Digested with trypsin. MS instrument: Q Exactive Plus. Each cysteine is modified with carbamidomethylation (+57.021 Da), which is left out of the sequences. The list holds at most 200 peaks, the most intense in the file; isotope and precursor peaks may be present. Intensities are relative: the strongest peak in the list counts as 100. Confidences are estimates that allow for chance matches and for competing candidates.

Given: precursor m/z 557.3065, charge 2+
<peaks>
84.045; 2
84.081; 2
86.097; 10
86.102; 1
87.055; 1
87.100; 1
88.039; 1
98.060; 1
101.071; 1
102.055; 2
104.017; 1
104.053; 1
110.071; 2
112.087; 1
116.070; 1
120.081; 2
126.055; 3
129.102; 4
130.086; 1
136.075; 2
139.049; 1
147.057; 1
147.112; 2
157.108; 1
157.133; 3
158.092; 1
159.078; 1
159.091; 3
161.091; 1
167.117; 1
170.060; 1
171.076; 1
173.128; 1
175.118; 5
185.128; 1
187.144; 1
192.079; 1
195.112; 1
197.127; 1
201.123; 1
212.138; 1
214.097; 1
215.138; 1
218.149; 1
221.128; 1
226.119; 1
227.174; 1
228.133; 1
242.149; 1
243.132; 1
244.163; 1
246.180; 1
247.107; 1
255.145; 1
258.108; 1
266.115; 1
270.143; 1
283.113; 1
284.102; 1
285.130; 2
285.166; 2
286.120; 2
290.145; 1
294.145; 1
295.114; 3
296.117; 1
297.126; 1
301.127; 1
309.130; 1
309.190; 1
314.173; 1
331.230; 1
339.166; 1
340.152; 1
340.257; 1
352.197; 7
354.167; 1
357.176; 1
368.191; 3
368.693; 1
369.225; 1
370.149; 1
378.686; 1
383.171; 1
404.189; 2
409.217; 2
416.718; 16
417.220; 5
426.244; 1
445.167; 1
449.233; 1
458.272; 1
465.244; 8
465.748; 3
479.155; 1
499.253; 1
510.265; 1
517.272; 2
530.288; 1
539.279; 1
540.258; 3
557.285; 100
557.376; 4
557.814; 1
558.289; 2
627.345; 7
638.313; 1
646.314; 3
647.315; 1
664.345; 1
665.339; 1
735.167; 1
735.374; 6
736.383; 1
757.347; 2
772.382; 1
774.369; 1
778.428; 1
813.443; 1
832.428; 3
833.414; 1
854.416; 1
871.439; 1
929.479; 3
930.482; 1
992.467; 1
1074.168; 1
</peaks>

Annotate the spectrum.
y1 +R at 175.118 | y3 +AY at 409.217 | y4 +T at 510.265 | y6 +PQ at 735.374 | y6^2 at 368.191 | y7 +P at 832.428 | y7^2 at 416.718 | y8 +P at 929.479 | y8^2 at 465.244 | b2 +AL at 185.128 | y1-H2O at 157.108 | y1-NH3 at 158.092 | b2-H2O at 167.117 | b5-H2O at 458.272 | a2 at 157.133 | internal PP at 195.112 | internal PQ at 226.119 | imm Q-NH3 at 84.045 | imm L/I at 86.097 | imm Q at 101.071 | imm R-NH3 at 112.087 | imm Y at 136.075 | imm L/I+i at 87.100 | y6^2+i at 368.693 | y7^2+i at 417.220 | y8^2+i at 465.748 | y6+i at 736.383 | y8+i at 930.482

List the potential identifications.
- ALPPPQTAYR 99%

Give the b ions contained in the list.
b2.